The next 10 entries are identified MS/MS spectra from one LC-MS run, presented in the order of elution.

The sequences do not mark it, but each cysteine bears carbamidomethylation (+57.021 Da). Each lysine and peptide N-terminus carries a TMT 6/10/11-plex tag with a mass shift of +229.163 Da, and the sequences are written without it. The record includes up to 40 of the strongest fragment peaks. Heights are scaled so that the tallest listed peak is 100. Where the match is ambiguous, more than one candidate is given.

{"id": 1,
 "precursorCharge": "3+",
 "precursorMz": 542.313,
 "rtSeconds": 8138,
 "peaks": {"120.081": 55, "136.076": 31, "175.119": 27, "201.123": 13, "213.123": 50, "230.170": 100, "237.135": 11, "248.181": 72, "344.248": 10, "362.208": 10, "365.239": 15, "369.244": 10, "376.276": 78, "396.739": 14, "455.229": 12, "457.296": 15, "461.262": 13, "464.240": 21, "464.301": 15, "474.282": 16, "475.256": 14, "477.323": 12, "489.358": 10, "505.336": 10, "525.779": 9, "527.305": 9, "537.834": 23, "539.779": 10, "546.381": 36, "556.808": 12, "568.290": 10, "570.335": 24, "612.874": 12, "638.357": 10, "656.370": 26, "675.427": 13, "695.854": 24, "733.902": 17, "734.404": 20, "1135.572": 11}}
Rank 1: RWTFEEGIK with an M+1 precursor
Certainty: 98%
Elemental formula: C70[13C]8H120N16[15N]2O19; Calculated monoisotopic mass: 1622.9186 Da; Matched intensity: 40%; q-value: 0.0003
Fragment annotation:
tag ion	230.170
y1	376.276
imm F	120.081
y3	546.381
b3-NH3	656.370
b5^2	475.256
y4	675.427
b7	1135.572
b7^2	568.290
b6^2	539.779
y2	489.358

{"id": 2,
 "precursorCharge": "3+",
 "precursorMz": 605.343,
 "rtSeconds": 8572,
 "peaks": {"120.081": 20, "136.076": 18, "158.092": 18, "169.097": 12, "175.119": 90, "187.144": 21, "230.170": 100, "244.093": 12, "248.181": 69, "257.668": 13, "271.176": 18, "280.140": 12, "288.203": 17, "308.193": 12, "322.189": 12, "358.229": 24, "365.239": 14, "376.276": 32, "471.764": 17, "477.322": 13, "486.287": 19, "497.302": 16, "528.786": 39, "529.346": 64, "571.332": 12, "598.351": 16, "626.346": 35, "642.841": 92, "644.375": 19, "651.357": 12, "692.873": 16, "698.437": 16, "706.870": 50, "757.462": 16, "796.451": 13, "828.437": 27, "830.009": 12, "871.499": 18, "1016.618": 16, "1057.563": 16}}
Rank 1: AGRELGENLDQILR with an M+1 precursor
Certainty: 99%
Elemental formula: C74[13C]4H134N23[15N]O25; Calculated monoisotopic mass: 1812.0057 Da; Matched intensity: 66%; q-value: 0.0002
Fragment annotation:
tag ion	230.170
b10^2	642.841
y1	175.119
y4	529.346
b11^2	706.870
b8^2	528.786
b4-NH3	626.346
b2	358.229
y5	644.375
y1-NH3	158.092
y7	871.499
y2-NH3	271.176
b7^2	471.764
y2	288.203
b3-NH3	497.302
y9	1057.563
y6	757.462
b3^2	257.668
b6-NH3	796.451
b4^2	322.189
internal EN	244.093

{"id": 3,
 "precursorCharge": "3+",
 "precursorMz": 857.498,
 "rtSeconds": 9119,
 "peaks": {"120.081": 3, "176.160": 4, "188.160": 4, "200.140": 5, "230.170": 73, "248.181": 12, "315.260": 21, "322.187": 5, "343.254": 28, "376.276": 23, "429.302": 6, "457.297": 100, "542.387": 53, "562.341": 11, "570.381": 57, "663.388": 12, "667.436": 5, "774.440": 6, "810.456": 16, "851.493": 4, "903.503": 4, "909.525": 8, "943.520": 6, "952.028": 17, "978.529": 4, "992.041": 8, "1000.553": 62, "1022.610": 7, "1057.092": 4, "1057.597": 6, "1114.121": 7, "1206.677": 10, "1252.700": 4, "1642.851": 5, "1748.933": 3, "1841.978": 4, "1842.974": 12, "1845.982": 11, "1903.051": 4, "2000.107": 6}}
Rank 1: INIPPPSVNRTEIVFTGEK with an M+1 precursor
Certainty: 99%
Elemental formula: C111[13C]8H195N27[15N]2O33; Calculated monoisotopic mass: 2568.4681 Da; Matched intensity: 88%; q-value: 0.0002
Fragment annotation:
b2	457.297
tag ion	230.170
y16^2	1000.553
b3	570.381
a3	542.387
b1	343.254
y1	376.276
a1	315.260
y15^2	952.028
y5	810.456
y4	663.388
y3	562.341
y16-NH3^2	992.041
y6	909.525
y18^2	1114.121
y7	1022.610
a2	429.302
y15-NH3^2	943.520
y16	2000.107
b12^2	774.440
y17^2+i	1057.597
b4	667.436
parent-NH3^3	851.493
y14^2	903.503
y9	1252.700
y15	1903.051
y17^2	1057.092
imm F	120.081

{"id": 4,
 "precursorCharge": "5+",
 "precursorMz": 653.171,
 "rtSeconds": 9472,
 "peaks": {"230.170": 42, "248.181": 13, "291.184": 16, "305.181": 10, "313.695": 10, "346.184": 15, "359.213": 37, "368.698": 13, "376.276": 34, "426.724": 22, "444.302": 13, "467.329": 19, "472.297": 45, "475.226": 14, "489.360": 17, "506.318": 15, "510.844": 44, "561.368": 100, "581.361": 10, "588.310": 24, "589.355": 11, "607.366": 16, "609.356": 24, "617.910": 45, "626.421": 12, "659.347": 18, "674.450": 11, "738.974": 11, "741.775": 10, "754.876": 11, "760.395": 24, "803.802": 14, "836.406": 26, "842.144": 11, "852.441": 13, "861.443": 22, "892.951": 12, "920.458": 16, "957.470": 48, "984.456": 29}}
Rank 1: EIHQDWANREYIEIITSSIKK with an M+1 precursor
Certainty: 98%
Elemental formula: C139[13C]12H241N34[15N]3O42; Calculated monoisotopic mass: 3259.8173 Da; Matched intensity: 68%; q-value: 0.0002
Fragment annotation:
y6^2	561.368
b13^2	957.470
y7^2	617.910
b2	472.297
y5^2	510.844
tag ion	230.170
b1	359.213
y1	376.276
b11^2	836.406
b3	609.356
b5^2	426.724
y4^2	467.329
y16^3	803.802
b5	852.441
a2	444.302
b12^2	892.951
y9^2	738.974
b10^2	754.876
y8^2	674.450
y17^3	842.144
b3^2	305.181
y15^3	741.775
a3	581.361

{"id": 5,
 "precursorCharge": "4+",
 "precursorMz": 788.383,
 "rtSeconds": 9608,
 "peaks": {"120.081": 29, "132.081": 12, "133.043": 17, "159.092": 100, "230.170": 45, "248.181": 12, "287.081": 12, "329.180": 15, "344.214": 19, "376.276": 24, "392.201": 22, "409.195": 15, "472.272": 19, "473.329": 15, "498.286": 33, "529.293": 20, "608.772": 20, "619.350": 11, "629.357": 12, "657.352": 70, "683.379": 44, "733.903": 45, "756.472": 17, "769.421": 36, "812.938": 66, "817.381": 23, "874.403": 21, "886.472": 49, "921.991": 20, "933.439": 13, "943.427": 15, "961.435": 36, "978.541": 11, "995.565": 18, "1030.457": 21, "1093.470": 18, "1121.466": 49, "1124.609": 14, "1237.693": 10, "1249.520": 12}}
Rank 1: NQGQCGSCWAFSATGALEGQMFRK with an M+1 precursor
Certainty: 99%
Elemental formula: C129[13C]8H211N37[15N]2O40S3; Calculated monoisotopic mass: 3148.5047 Da; Matched intensity: 84%; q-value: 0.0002
Fragment annotation:
imm W	159.092
b4	657.352
y13^2	812.938
y14^2	886.472
b8	1121.466
tag ion	230.170
y11^2	733.903
y10^2	683.379
b7	961.435
y12^2	769.421
y6^2	498.286
imm F	120.081
y1	376.276
b5	817.381
b6	874.403
y15^2	921.991
b3	529.293
b2	472.272
b1	344.214
a8	1093.470
y6	995.565
imm C(cam)	133.043
b7-H2O	943.427
y7	1124.609
a7	933.439
a4	629.357
y8^2	619.350
y6-NH3	978.541
y8	1237.693

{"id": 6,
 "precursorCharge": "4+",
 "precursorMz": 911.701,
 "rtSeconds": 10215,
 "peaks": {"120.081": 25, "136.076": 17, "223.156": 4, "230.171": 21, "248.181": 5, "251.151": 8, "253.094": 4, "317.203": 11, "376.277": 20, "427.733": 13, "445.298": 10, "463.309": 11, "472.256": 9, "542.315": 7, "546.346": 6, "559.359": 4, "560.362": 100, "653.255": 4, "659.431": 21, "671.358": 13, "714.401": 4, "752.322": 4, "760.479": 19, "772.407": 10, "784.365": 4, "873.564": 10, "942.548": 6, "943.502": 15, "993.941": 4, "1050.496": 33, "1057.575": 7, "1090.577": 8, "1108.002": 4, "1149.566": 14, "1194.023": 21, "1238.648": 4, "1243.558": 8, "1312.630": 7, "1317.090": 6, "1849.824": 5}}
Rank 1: SPQETYDVYCYVDHLDGDVFHLTVPSK with an M+1 precursor
Certainty: 99%
Elemental formula: C159[13C]8H246N36[15N]2O51S; Calculated monoisotopic mass: 3641.7754 Da; Matched intensity: 82%; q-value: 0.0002
Fragment annotation:
y3	560.362
b7	1050.496
imm F	120.081
y4	659.431
b18^2	1194.023
tag ion	230.171
y1	376.277
y5	760.479
imm Y	136.076
b8	1149.566
b4	671.358
y2	463.309
b1	317.203
y6	873.564
y2-H2O	445.298
b5	772.407
internal HL	251.151
b19^2	1243.558
b9	1312.630
b3	542.315
b20^2	1317.090
b13	1849.824
b16^2	1108.002
internal DH	253.094
b14^2	993.941
y2-H2O^2	223.156

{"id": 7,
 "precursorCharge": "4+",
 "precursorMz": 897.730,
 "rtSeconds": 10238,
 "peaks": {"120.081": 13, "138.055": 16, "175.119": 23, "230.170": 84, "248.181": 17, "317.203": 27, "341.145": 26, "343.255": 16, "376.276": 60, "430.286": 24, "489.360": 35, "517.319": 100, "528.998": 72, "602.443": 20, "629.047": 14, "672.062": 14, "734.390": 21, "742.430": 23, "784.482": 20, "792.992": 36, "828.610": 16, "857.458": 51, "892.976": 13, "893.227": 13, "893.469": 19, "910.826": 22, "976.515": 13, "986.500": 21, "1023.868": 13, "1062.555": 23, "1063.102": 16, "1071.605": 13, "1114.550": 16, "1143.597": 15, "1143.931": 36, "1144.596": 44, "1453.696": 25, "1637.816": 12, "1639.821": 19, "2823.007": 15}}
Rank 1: SLSPQDEQCAVEEALDWRREELLLLK with an M+2 precursor
Certainty: 99%
Elemental formula: C151[13C]8H259N39[15N]2O50S; Calculated monoisotopic mass: 3584.8914 Da; Matched intensity: 65%; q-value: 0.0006
Fragment annotation:
b3	517.319
tag ion	230.170
y10^3	528.998
y1	376.276
b6	857.458
y10^2	792.992
y2	489.360
b1	317.203
internal PQD	341.145
b2	430.286
b5	742.430
b7	986.500
y3	602.443
y10-NH3^2	784.482
y5	828.610
b8	1114.550
y15-NH3^2	1063.102
parent-NH3^4+i	893.227
y15^2	1071.605
parent-NH3^4	892.976
y23^3	1023.868

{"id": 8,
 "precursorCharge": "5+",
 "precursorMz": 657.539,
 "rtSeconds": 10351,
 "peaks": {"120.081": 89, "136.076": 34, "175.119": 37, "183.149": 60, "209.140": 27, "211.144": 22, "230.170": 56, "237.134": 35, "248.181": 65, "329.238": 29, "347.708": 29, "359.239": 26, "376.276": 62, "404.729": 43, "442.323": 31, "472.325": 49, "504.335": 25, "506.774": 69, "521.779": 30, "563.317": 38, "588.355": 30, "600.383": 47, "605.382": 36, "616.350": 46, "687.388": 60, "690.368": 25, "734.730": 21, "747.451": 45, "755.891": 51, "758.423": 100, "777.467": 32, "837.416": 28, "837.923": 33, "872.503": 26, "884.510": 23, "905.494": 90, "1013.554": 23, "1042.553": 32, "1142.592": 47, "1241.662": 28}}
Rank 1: VGTEAAFHPIEEYMVHVEEHFQLLAR with an M+2 precursor
Certainty: 99%
Elemental formula: C147[13C]4H226N37[15N]O42S; Calculated monoisotopic mass: 3280.6542 Da; Matched intensity: 70%; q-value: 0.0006
Fragment annotation:
b6	758.423
b7	905.494
imm F	120.081
b5	687.388
internal PI-CO	183.149
tag ion	230.170
b12^2	755.891
y4	472.325
y9	1142.592
y5	600.383
b4	616.350
y6	747.451
y1	175.119
internal VH	237.134
imm Y	136.076
b13^2+i	837.923
b8	1042.553
a4	588.355
b8^2	521.779
b1	329.238
b13^2	837.416
y10	1241.662
internal VH-CO	209.140
y3	359.239
y7	884.510
y8	1013.554
internal PI	211.144

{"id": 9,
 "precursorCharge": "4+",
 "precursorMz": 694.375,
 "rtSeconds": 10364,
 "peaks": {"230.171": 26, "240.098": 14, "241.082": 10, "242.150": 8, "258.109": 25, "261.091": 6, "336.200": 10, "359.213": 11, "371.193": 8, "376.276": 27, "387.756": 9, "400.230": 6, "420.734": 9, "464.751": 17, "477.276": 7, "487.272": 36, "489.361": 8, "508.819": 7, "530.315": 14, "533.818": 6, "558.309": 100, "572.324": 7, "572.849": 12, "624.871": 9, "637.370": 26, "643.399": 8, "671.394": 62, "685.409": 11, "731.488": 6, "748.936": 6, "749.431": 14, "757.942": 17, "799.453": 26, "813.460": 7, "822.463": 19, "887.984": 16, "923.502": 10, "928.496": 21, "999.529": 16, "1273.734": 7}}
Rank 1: EQALQEAMEQLEQLELERK with an M+1 precursor
Certainty: 99%
Elemental formula: C113[13C]8H203N29[15N]2O40S; Calculated monoisotopic mass: 2772.4733 Da; Matched intensity: 84%; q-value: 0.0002
Fragment annotation:
b3	558.309
b4	671.394
b2	487.272
y1	376.276
b5	799.453
tag ion	230.171
y8^2	637.370
internal QE	258.109
b6	928.496
y11^2	822.463
y10^2	757.942
b7	999.529
y12^2	887.984
y10-NH3^2	749.431
a3	530.315
internal QE-H2O	240.098
y7^2	572.849
b1	359.213
y13^2	923.502
y4^2	387.756
internal LQE	371.193
a4	643.399
internal LQ	242.150
y6^2	508.819
y8	1273.734
y11-H2O^2	813.460
y10-H2O^2	748.936
internal ME	261.091

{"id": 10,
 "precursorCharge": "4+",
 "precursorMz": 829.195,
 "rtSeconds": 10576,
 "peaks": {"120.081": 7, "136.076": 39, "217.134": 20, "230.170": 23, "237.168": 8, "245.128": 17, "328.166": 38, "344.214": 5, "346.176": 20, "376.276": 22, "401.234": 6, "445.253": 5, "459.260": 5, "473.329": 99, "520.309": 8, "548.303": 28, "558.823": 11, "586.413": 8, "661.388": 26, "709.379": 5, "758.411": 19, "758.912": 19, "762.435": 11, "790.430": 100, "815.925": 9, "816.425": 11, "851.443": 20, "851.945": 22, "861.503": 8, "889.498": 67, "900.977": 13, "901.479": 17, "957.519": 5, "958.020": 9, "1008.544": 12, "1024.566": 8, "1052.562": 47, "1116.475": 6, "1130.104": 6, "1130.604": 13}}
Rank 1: NGFLEVYPFTLVADVNADRNMEIPK with an M+3 precursor
Certainty: 99%
Elemental formula: C145[13C]8H238N34[15N]2O43S; Calculated monoisotopic mass: 3309.7473 Da; Matched intensity: 97%; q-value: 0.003
Fragment annotation:
b5	790.430
y2	473.329
b6	889.498
b7	1052.562
imm Y	136.076
internal PFT-H2O	328.166
b3	548.303
b4	661.388
tag ion	230.170
y1	376.276
y13^2+i	851.945
internal PF-CO	217.134
internal PFT	346.176
y13^2	851.443
y11^2+i	758.912
y11^2	758.411
y14^2+i	901.479
internal PF	245.128
y14^2	900.977
y18^2+i	1130.604
y12^2+i	816.425
a5	762.435
y7^2	558.823
y15^2+i	958.020
y12^2	815.925
y2^2	237.168
a6	861.503
a7	1024.566
a3	520.309
y3	586.413
imm F	120.081
b2	401.234
y18^2	1130.104
internal PFTL	459.260
y15^2	957.519
b1	344.214

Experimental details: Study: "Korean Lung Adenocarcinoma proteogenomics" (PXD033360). Sampled organism(s): Homo sapiens. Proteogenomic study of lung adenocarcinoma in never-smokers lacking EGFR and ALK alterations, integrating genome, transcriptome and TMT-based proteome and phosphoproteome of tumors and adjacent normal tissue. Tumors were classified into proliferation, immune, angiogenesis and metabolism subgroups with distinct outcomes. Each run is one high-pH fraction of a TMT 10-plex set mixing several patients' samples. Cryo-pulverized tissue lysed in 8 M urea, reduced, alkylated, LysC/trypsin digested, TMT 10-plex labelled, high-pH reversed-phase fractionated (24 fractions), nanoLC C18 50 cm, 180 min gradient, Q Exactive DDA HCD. Conditions of this sample: material: lung tissue; clinical group: never-smoker lung adenocarcinoma without EGFR or ALK alteration; extract: tryptic peptides, high-pH reversed-phase fraction, global proteome; fraction: 10. For digestion, trypsin was used. Instrument: Q Exactive (fragmentation by HCD).